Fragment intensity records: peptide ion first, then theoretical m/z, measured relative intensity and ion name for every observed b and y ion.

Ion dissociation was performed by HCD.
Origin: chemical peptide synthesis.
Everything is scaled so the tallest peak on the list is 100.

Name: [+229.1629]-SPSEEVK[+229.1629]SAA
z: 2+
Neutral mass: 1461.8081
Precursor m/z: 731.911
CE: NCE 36
1) (317.202, 93) b1+
2) (501.287, 6) b3+
3) (573.814, 8) y9++
4) (605.382, 38) y4+
5) (608.353, 45) b7++
6) (630.330, 18) b4+
7) (651.869, 35) b8++
8) (687.387, 34) b9++
9) (704.450, 28) y5+
10) (759.372, 39) b5+
11) (833.493, 20) y6+
12) (858.441, 24) b6+
13) (962.536, 9) y7+
14) (1049.568, 12) y8+
15) (1146.620, 100) y9+
//

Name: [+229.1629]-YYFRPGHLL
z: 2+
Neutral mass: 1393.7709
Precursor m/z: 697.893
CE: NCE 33
1) (245.186, 10) y2+
2) (382.245, 14) y3+
3) (393.234, 63) b1+
4) (430.237, 22) b4++
5) (507.274, 14) b6++
6) (536.319, 56) y5+
7) (556.297, 28) b2+
8) (575.803, 73) b7++
9) (632.345, 100) b8++
10) (692.420, 11) y6+
11) (703.365, 21) b3+
12) (839.489, 33) y7+
13) (859.466, 28) b4+
14) (1002.552, 64) y8+
//

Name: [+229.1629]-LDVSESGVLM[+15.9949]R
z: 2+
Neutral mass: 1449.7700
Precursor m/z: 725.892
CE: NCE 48
1) (175.119, 52) y1+
2) (343.254, 25) b1+
3) (458.281, 100) b2+
4) (557.350, 27) b3+
5) (644.382, 21) b4+
6) (773.424, 20) b5+
7) (860.456, 15) b6+
8) (917.478, 29) b7+
9) (1016.546, 6) b8+
10) (1129.630, 2) b9+
//

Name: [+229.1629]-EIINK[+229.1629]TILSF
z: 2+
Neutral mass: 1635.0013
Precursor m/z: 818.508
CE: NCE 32
1) (166.086, 1) y1+
2) (253.118, 3) y2+
3) (359.213, 18) b1+
4) (472.297, 14) b2+
5) (528.845, 11) b5++
6) (579.368, 40) b6++
7) (585.381, 11) b3+
8) (635.910, 82) b7++
9) (692.452, 100) b8++
10) (699.424, 6) b4+
11) (735.968, 52) b9++
12) (937.592, 6) y6+
13) (1051.635, 13) y7+
14) (1056.682, 3) b5+
15) (1157.729, 2) b6+
16) (1164.719, 11) y8+
17) (1270.813, 2) b7+
18) (1277.803, 10) y9+
//

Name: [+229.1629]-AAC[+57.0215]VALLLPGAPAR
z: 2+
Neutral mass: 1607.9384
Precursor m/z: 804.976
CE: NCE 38
1) (175.119, 51) y1+
2) (301.207, 85) b1+
3) (343.209, 29) y3+
4) (372.244, 50) b2+
5) (414.246, 9) y4+
6) (471.267, 6) y5+
7) (532.275, 73) b3+
8) (568.320, 90) y6+
9) (631.344, 44) b4+
10) (681.404, 31) y7+
11) (702.381, 92) b5+
12) (794.488, 29) y8+
13) (815.465, 100) b6+
14) (907.572, 27) y9+
15) (928.549, 86) b7+
16) (978.609, 51) y10+
17) (1041.633, 40) b8+
18) (1077.678, 23) y11+
19) (1195.707, 3) b10+
20) (1237.708, 26) y12+
21) (1266.744, 3) b11+
22) (1308.746, 34) y13+
//

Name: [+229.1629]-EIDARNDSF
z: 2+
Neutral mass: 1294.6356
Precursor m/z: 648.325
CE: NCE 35
1) (166.086, 7) y1+
2) (253.118, 7) y2+
3) (359.213, 21) b1+
4) (407.735, 15) b5++
5) (464.756, 4) b6++
6) (472.297, 10) b2+
7) (522.270, 77) b7++
8) (565.786, 8) b8++
9) (587.324, 100) b3+
10) (658.361, 13) b4+
11) (709.326, 79) y6+
12) (824.353, 6) y7+
13) (937.437, 6) y8+
//

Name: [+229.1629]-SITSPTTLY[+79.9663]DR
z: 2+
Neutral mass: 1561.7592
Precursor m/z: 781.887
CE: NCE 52
1) (175.119, 89) y1+
2) (290.146, 10) y2+
3) (317.202, 100) b1+
4) (430.286, 33) b2+
5) (531.334, 31) b3+
6) (533.176, 5) y3+
7) (618.366, 28) b4+
8) (646.260, 3) y4+
9) (747.307, 3) y5+
10) (816.466, 2) b6+
11) (945.408, 2) y7+
//

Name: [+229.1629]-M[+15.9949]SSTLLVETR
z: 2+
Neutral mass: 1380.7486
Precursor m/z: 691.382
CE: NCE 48
1) (175.119, 67) y1+
2) (276.167, 100) y2+
3) (377.206, 2) b1+
4) (405.209, 5) y3+
5) (464.238, 2) b2+
6) (504.278, 4) y4+
7) (551.270, 1) b3+
8) (617.362, 3) y5+
9) (652.317, 5) b4+
10) (730.446, 6) y6+
11) (765.401, 3) b5+
12) (831.493, 4) y7+
13) (918.525, 10) y8+
14) (1005.557, 6) y9+
//

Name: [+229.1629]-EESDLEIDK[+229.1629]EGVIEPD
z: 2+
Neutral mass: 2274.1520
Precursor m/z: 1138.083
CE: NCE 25
1) (231.098, 3) y2+
2) (359.213, 1) b1+
3) (488.255, 2) b2+
4) (575.287, 1) b3+
5) (690.314, 8) b4+
6) (759.409, 2) b9++
7) (803.398, 2) b5+
8) (823.930, 7) b10++
9) (852.441, 2) b11++
10) (901.975, 15) b12++
11) (932.441, 3) b6+
12) (958.517, 32) b13++
13) (1023.038, 100) b14++
14) (1045.525, 2) b7+
15) (1071.565, 2) b15++
16) (1115.615, 10) y8+
17) (1160.552, 10) b8+
18) (1230.641, 1) y9+
19) (1343.726, 2) y10+
20) (1585.852, 2) y12+
//

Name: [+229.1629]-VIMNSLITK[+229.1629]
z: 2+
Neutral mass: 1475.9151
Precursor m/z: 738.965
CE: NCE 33
1) (329.239, 100) b1+
2) (376.276, 39) y1+
3) (442.323, 60) b2+
4) (477.323, 58) y2+
5) (573.363, 34) b3+
6) (590.407, 35) y3+
7) (687.406, 22) b4+
8) (703.492, 16) y4+
9) (774.438, 21) b5+
10) (790.524, 21) y5+
11) (887.522, 25) b6+
12) (904.567, 25) y6+
13) (1000.606, 20) b7+
14) (1035.607, 32) y7+
15) (1101.654, 8) b8+
16) (1148.691, 36) y8+
//

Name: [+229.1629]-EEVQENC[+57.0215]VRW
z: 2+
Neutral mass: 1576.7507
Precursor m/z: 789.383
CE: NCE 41
1) (359.213, 46) b1+
2) (361.198, 14) y2+
3) (460.267, 35) y3+
4) (488.255, 100) b2+
5) (587.324, 81) b3+
6) (620.297, 8) y4+
7) (715.382, 74) b4+
8) (734.340, 35) y5+
9) (844.425, 63) b5+
10) (863.383, 12) y6+
11) (958.468, 49) b6+
12) (991.441, 15) y7+
13) (1090.510, 55) y8+
14) (1118.499, 18) b7+
15) (1217.567, 11) b8+
16) (1219.552, 34) y9+
//

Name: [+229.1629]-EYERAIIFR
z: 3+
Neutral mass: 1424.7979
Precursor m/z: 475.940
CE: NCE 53
1) (175.119, 96) y1+
2) (322.187, 24) y2+
3) (359.213, 100) b1+
4) (388.250, 1) y6++
5) (404.214, 55) b4++
6) (435.271, 21) y3+
7) (439.732, 8) b5++
8) (496.274, 2) b6++
9) (522.276, 30) b2+
10) (548.355, 10) y4+
11) (619.393, 12) y5+
12) (651.319, 19) b3+
13) (807.420, 3) b4+
//